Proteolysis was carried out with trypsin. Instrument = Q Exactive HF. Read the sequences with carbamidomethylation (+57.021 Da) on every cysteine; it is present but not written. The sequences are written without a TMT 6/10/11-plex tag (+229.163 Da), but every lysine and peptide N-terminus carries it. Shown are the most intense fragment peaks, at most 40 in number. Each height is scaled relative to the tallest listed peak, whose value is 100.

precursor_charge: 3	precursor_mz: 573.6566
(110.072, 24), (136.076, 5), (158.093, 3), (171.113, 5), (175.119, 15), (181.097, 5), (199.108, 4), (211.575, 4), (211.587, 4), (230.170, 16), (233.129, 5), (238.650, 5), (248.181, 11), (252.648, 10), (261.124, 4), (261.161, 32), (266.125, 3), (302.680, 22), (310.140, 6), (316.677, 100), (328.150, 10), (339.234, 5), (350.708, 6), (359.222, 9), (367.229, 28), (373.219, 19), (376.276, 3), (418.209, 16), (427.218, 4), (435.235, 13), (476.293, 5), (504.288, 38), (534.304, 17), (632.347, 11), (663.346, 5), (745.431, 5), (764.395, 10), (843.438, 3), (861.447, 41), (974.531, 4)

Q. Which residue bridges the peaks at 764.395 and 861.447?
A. For a gap of 97.052, the match is proline (P), with residue mass 97.053.

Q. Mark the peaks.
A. 110.072 (imm. H) | 136.076 (imm. Y) | 158.093 (y1-17) | 171.113 (int PT-28) | 175.119 (y1) | 181.097 (int PT-18) | 199.108 (int PT) | 230.170 (intact tag) | 233.129 (int PY-28) | 252.648 (b2^2) | 261.124 (int PY) | 266.125 (int HQ) | 310.140 (int PTE-18) | 316.677 (b3^2) | 328.150 (int PTE) | 339.234 (a1) | 367.229 (b1) | 373.219 (b4^2) | 418.209 (y3-17) | 427.218 (int PTEV) | 435.235 (y3) | 476.293 (a2) | 504.288 (b2) | 534.304 (y4) | 632.347 (b3) | 663.346 (y5) | 745.431 (b4) | 764.395 (y6) | 843.438 (y7-18) | 861.447 (y7) | 974.531 (y8)

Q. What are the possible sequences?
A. HHQLLPTEVPYR (confidence 99%)

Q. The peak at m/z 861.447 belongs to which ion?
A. Identity of m/z 861.447: y7 - the last 7 residues (PTEVPYR), charge 1+.

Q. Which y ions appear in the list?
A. y1, y3, y4, y5, y6, y7 and y8.

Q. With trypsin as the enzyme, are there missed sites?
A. Missed sites: 0.